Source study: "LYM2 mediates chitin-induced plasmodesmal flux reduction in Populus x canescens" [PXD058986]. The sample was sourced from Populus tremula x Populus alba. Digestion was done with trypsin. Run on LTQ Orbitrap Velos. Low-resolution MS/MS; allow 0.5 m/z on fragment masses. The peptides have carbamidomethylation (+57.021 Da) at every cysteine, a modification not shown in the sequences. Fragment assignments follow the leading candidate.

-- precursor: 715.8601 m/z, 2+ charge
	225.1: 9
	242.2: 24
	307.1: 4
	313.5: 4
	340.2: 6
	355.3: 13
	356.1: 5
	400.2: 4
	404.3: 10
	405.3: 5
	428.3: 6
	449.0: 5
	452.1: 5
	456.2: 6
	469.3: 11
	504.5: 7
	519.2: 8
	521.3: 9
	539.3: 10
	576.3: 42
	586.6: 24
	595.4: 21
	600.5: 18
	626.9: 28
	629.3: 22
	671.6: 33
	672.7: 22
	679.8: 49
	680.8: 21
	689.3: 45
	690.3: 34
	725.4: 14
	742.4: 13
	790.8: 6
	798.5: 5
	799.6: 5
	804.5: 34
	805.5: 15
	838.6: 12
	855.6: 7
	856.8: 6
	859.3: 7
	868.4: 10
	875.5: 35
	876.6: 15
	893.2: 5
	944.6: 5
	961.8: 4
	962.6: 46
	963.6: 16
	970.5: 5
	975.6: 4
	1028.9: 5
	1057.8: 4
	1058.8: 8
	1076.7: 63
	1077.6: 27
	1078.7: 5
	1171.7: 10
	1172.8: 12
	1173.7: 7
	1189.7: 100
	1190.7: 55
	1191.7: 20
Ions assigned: 225.1 b2-NH3; 242.2 b2; 355.3 b3; 356.1 b3 13C; 404.3 y4; 469.3 b4; 519.2 y5; 539.3 b5-NH3; 576.3 y6; 595.4 y12^2; 689.3 y7; 725.4 b7-NH3; 742.4 b7; 804.5 y8; 805.5 y8 13C; 838.6 b8-NH3; 855.6 b8; 875.5 y9; 876.6 y9 13C; 944.6 y10-H2O; 962.6 y10; 963.6 y10 13C; 1076.7 y11; 1077.6 y11 13C; 1171.7 y12-H2O; 1189.7 y12; 1190.7 y12 13C
Sequences that fit:
#1 LQLNSADLGDEGAK	confident, 99%
Mods: none
Elemental formula: C59H99N17O24
Calculated mass: 1429.7049 Da
Precursor mass error: +0.5 ppm
Intensity explained: 61%
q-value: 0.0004